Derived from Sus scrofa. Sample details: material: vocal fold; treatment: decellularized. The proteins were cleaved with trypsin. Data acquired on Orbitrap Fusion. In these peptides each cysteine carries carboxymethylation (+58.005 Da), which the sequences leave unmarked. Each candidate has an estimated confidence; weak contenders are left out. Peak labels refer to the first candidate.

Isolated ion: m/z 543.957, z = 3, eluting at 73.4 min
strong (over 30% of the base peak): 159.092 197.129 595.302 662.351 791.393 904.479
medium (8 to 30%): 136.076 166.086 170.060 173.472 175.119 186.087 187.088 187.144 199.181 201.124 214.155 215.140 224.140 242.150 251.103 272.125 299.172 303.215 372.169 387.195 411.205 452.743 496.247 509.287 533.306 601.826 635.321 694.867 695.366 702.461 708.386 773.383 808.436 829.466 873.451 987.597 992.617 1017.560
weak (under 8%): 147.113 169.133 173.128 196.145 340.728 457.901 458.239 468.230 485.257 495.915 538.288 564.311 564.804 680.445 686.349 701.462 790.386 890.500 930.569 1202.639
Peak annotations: 175.119 = y1, 303.215 = y2, 533.306 = y4, 662.351 = y5, 791.393 = y6, 904.479 = y7, 452.743 = y7^2+, 1017.560 = y8, 509.287 = y8^2+, 1202.639 = y10, 601.826 = y10^2+, 694.867 = y11^2+, 242.150 = b2, 485.257 = b4, 773.383 = y6-18, 387.195 = y6-18^2+, 564.311 = y9-18^2+, 564.804 = y9-17^2+, 686.349 = y11-17^2+, 224.140 = b2-18, 411.205 = b3-17, 468.230 = b4-17, 595.302 = b5-18, 708.386 = b6-18, 214.155 = a2, 538.288 = precursor-17^3+, 186.087 = internal GQ, 299.172 = internal GQL, 372.169 = internal WGQ, 159.092 = W immonium, 695.366 = y11^2+ isotope
Best match: QLWGQLIEETEKR
Assignment confidence: secure
Molecular formula: C72H116N20O23
Observed mass: 1628.849 Da
Order not shown by the fragments: Q1-L2, T10-E11